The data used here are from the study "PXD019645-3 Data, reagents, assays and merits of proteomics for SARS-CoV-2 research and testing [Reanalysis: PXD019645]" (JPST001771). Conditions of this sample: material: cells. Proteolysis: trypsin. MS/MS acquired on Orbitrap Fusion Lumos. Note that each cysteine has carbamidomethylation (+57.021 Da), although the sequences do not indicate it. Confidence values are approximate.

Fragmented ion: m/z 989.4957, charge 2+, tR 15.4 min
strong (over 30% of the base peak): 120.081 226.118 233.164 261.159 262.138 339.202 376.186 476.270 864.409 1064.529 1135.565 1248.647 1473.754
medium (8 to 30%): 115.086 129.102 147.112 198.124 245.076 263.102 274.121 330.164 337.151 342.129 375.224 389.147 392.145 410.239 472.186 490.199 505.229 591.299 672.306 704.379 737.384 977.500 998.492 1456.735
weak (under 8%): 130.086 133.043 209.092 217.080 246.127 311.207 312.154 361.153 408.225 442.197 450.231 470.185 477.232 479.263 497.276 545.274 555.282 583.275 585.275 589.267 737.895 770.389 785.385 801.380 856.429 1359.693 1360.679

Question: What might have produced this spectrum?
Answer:
#1 LFDEPQLASLCLDTIDK [very high]

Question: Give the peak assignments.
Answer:
PQ internal: 226.118
y10: 1135.565
y9: 1064.529
b3: 376.186
a2: 233.164
y11: 1248.647
y13: 1473.754
y7: 864.409
PQL internal: 339.202
F immonium: 120.081
b2: 261.159
y2: 262.138
y4: 476.270
DE internal: 245.076
y5: 591.299
y6: 704.379
FD internal: 263.102
y8: 977.500
CLD internal: 389.147
PQLA internal: 410.239
PQ-CO internal: 198.124
y13^2: 737.384
b4: 505.229
FDE internal: 392.145
y1: 147.112
y13-NH3: 1456.735
DEP internal: 342.129
LC internal: 274.121
LDT internal: 330.164
y3: 375.224
y1-H2O: 129.102
CLDT internal: 490.199
C(cam) immonium: 133.043
y1-NH3: 130.086
LDT-H2O internal: 312.154
a4: 477.232
DEPQ internal: 470.185
DT internal: 217.080
y12-NH3: 1359.693
SLC internal: 361.153
LC-CO internal: 246.127

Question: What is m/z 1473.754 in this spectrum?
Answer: mz=1473.754; ion=y13; description=the last 13 residues (PQLASLCLDTIDK), charge 1+